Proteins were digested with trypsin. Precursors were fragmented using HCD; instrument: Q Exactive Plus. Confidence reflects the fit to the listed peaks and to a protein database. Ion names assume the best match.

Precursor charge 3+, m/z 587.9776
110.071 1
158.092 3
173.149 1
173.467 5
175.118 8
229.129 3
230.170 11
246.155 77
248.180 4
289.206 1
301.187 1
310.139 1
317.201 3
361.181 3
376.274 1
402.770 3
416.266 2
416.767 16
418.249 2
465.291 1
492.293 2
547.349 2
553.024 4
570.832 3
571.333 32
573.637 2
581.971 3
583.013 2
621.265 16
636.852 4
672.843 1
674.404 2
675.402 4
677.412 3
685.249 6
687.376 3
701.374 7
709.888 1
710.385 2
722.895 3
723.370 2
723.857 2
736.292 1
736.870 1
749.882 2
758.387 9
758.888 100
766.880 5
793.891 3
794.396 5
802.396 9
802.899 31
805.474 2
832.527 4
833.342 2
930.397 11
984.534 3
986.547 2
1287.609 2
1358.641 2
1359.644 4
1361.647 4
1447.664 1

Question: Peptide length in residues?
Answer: 12 residues.

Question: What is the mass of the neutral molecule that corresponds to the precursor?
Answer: That works out to 1760.911 Da: (m/z − 1.00728) × 3.

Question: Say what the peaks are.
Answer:
* 758.888 = b10++
* 246.155 = y2
* 571.333 = b7++
* 621.265 = y5
* 416.767 = b4++
* 230.170 = cleaved tag
* 930.397 = y8
* 175.118 = y1
* 701.374 = b9++
* 685.249 = int. PPDMED
* 636.852 = b8++
* 832.527 = b4
* 581.971 = parent-H2O+++
* 158.092 = y1-NH3
* 361.181 = y3
* 229.129 = y2-NH3
* 317.201 = b1
* 749.882 = b10-H2O++
* 723.370 = y11++
* 833.342 = y7
* 418.249 = b2
* 672.843 = y10++
* 465.291 = b5++
* 289.206 = a1
* 736.292 = y6
* 310.139 = int. PPD

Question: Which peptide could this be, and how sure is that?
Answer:
- [TMT6plex]-STGK[TMT6plex]PPDMEDAR	0.99

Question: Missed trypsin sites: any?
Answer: Zero missed sites.

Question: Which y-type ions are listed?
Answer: y1, y2, y3, y5, y6, y7, y8, y10 and y11.